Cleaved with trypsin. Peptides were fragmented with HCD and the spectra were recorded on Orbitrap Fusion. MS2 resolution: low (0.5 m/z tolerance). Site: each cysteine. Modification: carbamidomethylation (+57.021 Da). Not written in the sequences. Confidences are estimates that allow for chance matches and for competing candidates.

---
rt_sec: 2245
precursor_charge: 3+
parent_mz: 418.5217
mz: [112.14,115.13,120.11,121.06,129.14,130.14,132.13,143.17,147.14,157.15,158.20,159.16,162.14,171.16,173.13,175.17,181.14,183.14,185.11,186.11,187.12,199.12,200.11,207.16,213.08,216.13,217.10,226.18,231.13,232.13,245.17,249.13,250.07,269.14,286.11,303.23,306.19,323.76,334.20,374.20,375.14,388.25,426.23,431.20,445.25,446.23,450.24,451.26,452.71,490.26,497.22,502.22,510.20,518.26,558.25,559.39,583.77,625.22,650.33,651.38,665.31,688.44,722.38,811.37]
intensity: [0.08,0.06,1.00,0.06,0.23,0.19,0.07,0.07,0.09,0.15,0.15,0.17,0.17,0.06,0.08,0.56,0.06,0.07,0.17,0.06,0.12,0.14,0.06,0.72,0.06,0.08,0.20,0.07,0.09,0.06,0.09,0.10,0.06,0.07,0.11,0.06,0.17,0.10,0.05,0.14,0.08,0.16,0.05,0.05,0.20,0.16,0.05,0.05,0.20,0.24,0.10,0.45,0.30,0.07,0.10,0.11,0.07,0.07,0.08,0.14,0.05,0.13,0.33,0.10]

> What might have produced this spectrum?
1. KEGSM(ox)SWEQR (0.95)

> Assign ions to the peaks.
157.15 = y1-H2O+; 159.16 = imm. W; 175.17 = y1+; 286.11 = y2-NH3+; 303.23 = y2+; 374.20 = a4+

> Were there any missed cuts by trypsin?
The peptide has 1, after K1.